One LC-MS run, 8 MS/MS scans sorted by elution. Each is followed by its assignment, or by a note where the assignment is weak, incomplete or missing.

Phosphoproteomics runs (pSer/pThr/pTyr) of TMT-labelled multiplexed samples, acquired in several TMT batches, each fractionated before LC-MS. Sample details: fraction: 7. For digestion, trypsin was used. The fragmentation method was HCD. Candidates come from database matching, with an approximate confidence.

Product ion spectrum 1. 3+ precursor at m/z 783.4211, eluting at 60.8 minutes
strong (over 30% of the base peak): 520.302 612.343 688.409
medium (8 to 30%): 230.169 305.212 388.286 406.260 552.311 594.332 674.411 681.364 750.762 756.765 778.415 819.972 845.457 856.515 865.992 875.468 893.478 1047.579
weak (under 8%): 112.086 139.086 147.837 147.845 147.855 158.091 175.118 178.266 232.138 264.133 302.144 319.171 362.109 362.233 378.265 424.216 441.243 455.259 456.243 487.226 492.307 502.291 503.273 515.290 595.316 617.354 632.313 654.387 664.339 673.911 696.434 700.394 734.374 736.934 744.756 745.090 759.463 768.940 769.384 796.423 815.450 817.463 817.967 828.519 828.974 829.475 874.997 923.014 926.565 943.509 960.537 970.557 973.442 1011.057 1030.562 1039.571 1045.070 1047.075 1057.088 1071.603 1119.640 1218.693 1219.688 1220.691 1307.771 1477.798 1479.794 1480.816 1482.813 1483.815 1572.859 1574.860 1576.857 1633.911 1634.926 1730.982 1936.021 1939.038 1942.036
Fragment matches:
112.086	immonium R-NH3
158.091	y1-NH3
175.118	y1
305.212	intact tag
1576.857	b12
1633.911	b13
1634.926	b13 iso1
1730.982	b14
Interpretation: (+304.21)-AFNVISAWALQAGPRDGNR picked at isotope +1
Probability: 0.25
Lower-ranked matches: (+304.21)-DARAQQTAEVVHAHARGAR, probability 0.15
The fragments do not clearly separate these candidates.

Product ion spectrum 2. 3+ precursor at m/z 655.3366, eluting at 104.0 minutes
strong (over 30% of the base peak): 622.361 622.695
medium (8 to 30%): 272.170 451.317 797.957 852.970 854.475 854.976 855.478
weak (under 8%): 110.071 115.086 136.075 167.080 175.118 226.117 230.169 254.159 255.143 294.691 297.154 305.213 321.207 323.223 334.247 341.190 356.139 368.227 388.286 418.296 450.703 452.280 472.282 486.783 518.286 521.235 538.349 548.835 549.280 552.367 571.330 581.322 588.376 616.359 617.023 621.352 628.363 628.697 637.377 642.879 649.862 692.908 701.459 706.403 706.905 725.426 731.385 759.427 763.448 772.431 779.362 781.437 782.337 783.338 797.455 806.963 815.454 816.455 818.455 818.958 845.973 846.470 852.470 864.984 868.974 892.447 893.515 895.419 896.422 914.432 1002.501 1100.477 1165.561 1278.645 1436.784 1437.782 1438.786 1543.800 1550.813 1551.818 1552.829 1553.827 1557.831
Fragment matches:
110.071	immonium H
136.075	immonium Y
294.691	y2(2+)
305.213	intact tag
451.317	y1
588.376	y2
616.359	b3-H3PO4
701.459	y3
731.385	b4-H3PO4
1002.501	b7-H3PO4
1100.477	b7
1165.561	b8-H3PO4
1278.645	b9-H3PO4
Interpretation: (+304.21)-S(+79.97)LEDAAEYIHK(+304.21)
Probability: 0.80
Lower-ranked matches: n/a

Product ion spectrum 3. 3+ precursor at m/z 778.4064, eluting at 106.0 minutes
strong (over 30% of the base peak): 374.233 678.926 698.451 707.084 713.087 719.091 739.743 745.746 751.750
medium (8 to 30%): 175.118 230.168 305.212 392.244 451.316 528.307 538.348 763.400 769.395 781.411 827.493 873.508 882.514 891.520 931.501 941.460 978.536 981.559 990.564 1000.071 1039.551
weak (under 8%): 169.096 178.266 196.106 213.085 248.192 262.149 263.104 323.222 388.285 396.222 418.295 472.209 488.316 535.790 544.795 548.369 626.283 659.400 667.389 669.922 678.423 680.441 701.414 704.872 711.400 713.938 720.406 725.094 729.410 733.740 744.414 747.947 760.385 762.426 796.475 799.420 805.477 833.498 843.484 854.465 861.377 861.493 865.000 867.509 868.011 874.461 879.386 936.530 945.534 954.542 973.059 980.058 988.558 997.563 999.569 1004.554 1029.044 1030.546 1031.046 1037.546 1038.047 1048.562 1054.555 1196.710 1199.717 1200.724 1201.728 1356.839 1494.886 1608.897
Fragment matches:
175.118	y1
262.149	y2
305.212	intact tag
472.209	b1
488.316	y4
528.307	b3-H3PO4
626.283	b3
659.400	int PK(+304.21)E
669.922	y9-H2O(2+)
678.926	y9(2+)
680.441	y6-H2O
698.451	y6
704.872	b8-H3PO4(2+)
745.746	prec-H3PO4(3+)
762.426	y10(2+)
769.395	b9-H3PO4(2+)
805.477	y12-H3PO4(2+)
827.493	y7
854.465	y12(2+)
874.461	b11-H3PO4(2+)
879.386	b6-H3PO4
882.514	y14-H3PO4(2+)
931.501	y14(2+)
1356.839	y9
Interpretation: (+304.21)-S(+79.97)PGPSS(+79.97)PK(+304.21)EPLLLSR
Probability: 0.95
Lower-ranked matches: n/a
Calculated mass: 2332.2090 Da; Share of listed intensity explained: 33%; Bond coverage: 9 of 14; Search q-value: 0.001

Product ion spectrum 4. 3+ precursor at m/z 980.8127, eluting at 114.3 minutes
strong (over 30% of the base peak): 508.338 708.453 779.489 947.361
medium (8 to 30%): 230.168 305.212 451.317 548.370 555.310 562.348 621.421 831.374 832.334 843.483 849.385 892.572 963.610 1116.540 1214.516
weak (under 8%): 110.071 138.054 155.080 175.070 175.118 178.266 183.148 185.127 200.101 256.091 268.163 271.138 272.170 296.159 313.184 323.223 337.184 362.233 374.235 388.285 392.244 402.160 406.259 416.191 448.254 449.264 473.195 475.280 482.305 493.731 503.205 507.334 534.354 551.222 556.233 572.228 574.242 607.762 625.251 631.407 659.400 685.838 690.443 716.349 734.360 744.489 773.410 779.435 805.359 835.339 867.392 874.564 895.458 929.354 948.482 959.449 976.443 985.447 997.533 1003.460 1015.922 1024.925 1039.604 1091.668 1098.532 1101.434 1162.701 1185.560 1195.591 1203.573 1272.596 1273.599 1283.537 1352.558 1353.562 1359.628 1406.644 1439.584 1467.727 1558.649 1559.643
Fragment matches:
155.080	int PG
175.070	int SS
185.127	int AL
200.101	int AQ
268.163	int PGL
271.138	int AQA
305.212	intact tag
313.184	int QAL
402.160	int DSAQ
406.259	b1
451.317	y1
475.280	b2-H3PO4
482.305	y7(2+)
508.338	y2
621.421	y3
690.443	y4-H2O
708.453	y4
734.360	b5-H3PO4
779.489	y5
832.334	b5
849.385	b6-H3PO4
874.564	y6-H2O
892.572	y6
929.354	b6-H2O
947.361	b6
963.610	y7
997.533	y18(2+)
1003.460	b8-H3PO4
1091.668	y8
1101.434	b8
1116.540	b9-H3PO4
1162.701	y9
1203.573	b10-H3PO4
1214.516	b9
1283.537	b10-H2O
1558.649	b13-H2O
1559.643	b13-H2O iso1
Interpretation: (+304.21)-TS(+79.97)GSDDPGLSSSTDSAQALASLGK(+304.21)
Probability: 0.55
Lower-ranked matches: (+304.21)-TSGS(+79.97)DDPGLSSSTDSAQALASLGK(+304.21), probability 0.40
Too few site-determining ions to place the modification firmly.

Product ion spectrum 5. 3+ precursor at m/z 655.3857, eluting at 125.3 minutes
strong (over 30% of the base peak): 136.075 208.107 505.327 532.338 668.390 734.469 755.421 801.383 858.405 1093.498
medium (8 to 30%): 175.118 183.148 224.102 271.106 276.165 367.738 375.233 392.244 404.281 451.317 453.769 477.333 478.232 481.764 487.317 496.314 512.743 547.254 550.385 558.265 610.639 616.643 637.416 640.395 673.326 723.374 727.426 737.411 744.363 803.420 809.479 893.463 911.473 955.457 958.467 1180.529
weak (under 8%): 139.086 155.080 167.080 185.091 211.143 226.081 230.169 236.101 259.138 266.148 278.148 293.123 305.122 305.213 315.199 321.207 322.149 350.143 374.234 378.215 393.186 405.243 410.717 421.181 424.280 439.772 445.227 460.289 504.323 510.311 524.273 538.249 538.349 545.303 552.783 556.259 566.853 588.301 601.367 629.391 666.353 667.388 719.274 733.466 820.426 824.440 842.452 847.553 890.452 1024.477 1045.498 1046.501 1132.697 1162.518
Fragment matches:
305.213	intact tag
367.738	y4(2+)
404.281	b1
424.280	y5(2+)
451.317	y1
532.338	b2
550.385	y2
629.391	b3
637.416	y3
734.469	y4
809.479	b5-H3PO4
847.553	y5
1132.697	b8-H3PO4
Interpretation: (+304.21)-VQPPT(+79.97)PLLPSVK(+304.21)
Probability: 0.98
Lower-ranked matches: n/a
Calculated mass: 1963.1404 Da; Share of listed intensity explained: 16%; Bond coverage: 8 of 11; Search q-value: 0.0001

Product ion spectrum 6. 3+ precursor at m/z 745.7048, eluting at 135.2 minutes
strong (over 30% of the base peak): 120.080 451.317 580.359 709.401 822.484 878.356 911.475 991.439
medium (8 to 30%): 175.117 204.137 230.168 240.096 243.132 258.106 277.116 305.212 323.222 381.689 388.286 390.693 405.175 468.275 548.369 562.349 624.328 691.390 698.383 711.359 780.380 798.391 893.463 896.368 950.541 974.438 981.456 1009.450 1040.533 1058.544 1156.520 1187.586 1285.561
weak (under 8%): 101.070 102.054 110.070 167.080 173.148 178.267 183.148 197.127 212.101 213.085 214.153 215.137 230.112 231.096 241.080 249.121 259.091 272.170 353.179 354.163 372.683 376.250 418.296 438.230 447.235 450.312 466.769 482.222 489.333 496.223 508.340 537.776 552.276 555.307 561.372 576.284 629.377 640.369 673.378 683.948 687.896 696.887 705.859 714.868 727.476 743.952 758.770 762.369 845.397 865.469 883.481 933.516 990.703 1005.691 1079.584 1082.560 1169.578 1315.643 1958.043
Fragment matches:
101.070	immonium Q
102.054	immonium E
120.080	immonium F
215.137	int LE-CO
230.112	int EQ-CO
231.096	int EE-CO
240.096	int EQ-H2O
241.080	int EE-H2O
243.132	int LE
249.121	int FE-CO
258.106	int EQ
259.091	int EE
277.116	int FE
305.212	intact tag
405.175	int FEQ
451.317	y1
466.769	y5-H2O(2+)
468.275	b1
555.307	b2
562.349	y2-H2O
580.359	y2
624.328	b3-H3PO4
691.390	y3-H2O
709.401	y3
711.359	b4-H3PO4
798.391	b5-H3PO4
822.484	y4
878.356	b5-H2O
896.368	b5
911.475	b6-H3PO4
933.516	y5-NH3
950.541	y5
981.456	a6
991.439	b6-H2O
1009.450	b6
1058.544	b7-H3PO4
1079.584	y6
1156.520	b7
1187.586	b8-H3PO4
1285.561	b8
1315.643	b9-H3PO4
Interpretation: (+304.21)-YSS(+79.97)SSLFEQLEEK(+304.21)
Probability: 0.85
Lower-ranked matches: (+304.21)-YSSS(+79.97)SLFEQLEEK(+304.21), probability 0.10
Too few site-determining ions to place the modification firmly.
Calculated mass: 2234.1005 Da; Share of listed intensity explained: 68%; Bond coverage: 10 of 12; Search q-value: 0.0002

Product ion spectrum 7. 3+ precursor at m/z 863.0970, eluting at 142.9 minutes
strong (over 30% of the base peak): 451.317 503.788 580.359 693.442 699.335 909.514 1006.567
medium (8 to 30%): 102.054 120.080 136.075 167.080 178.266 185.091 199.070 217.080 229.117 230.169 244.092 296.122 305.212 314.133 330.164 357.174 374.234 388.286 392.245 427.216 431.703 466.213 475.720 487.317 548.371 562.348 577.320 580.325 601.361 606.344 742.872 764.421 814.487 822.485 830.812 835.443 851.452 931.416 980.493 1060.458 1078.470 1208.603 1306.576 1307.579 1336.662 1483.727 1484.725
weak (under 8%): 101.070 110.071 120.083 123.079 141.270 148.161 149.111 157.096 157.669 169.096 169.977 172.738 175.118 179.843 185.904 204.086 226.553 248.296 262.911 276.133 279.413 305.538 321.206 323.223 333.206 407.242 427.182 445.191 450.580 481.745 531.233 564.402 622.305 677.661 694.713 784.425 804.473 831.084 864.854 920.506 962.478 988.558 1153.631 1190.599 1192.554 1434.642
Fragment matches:
101.070	immonium Q
102.054	immonium E
120.080	immonium F
136.075	immonium Y
157.096	int PS-CO
167.080	int PS-H2O
185.091	int PS
199.070	int SE-H2O
217.080	int SE
229.117	int LD
244.092	int DQ
276.133	int QF
296.122	int PSE-H2O
305.212	intact tag
314.133	int PSE
330.164	int SEL
357.174	int LDQ
427.216	int PSEL
445.191	int SELD
451.317	y1
487.317	b2-H3PO4
503.788	y6(2+)
562.348	y2-H2O
577.320	y7(2+)
580.359	y2
601.361	b3-H3PO4
693.442	y3
699.335	b3
764.421	b4-H3PO4
804.473	y4-H2O
822.485	y4
851.452	b5-H3PO4
909.514	y5
931.416	b5-H2O
980.493	b6-H3PO4
988.558	y6-H2O
1006.567	y6
1060.458	b6-H2O
1078.470	b6
1153.631	y7
1208.603	b8-H3PO4
1306.576	b8
1307.579	b8 iso1
1336.662	b9-H3PO4
1434.642	b9
1483.727	b10-H3PO4
1484.725	b10-H3PO4 iso1
Interpretation: (+304.21)-S(+79.97)INYSELDQFPSELEK(+304.21)
Probability: 0.90
Lower-ranked matches: n/a
Calculated mass: 2586.2752 Da; Share of listed intensity explained: 70%; Bond coverage: 10 of 15; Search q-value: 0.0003

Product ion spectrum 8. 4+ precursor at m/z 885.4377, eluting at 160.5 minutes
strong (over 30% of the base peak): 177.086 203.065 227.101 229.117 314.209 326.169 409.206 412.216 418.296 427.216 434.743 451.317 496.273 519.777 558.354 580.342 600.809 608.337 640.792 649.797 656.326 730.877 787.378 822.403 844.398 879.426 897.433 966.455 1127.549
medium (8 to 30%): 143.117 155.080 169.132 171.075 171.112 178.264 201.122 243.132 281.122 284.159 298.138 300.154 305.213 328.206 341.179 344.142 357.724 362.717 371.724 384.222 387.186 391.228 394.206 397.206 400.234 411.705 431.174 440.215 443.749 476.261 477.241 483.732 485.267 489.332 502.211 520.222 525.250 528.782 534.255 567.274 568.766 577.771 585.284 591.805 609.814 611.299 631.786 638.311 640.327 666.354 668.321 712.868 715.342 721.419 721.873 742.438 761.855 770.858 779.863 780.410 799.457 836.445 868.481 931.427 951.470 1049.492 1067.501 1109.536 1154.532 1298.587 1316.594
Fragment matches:
177.086	y2
284.159	int PVS
298.138	int APE
300.154	int GLE
305.213	intact tag
326.169	int PEV
341.179	int PVSG
344.142	int LDD
387.186	int SGLE
397.206	int VAPE
418.296	b1
427.216	int PEVT
431.174	int LDDS
489.332	b2
496.273	int PGILD
502.211	y5-H2O
520.222	y5
558.354	b3-H3PO4
585.284	int PEVTSA
611.299	int PGILDD
656.326	b3
742.438	b5-H3PO4
787.378	y8
799.457	b6-H3PO4
822.403	b5-H2O
844.398	y9
879.426	b6-H2O
897.433	b6
931.427	y10
966.455	b7-H2O
1067.501	b8-H2O
1109.536	y12-H2O
1127.549	y12
1154.532	b9-H2O
1298.587	b11-H2O
1316.594	b11
Interpretation: (+304.21)-LAS(+79.97)PSGSTSSGLEVVAPEVTSAPVSGPGILDDSA
Probability: 0.90
Lower-ranked matches: n/a
Calculated mass: 3537.7300 Da; Share of listed intensity explained: 42%; Bond coverage: 11 of 33; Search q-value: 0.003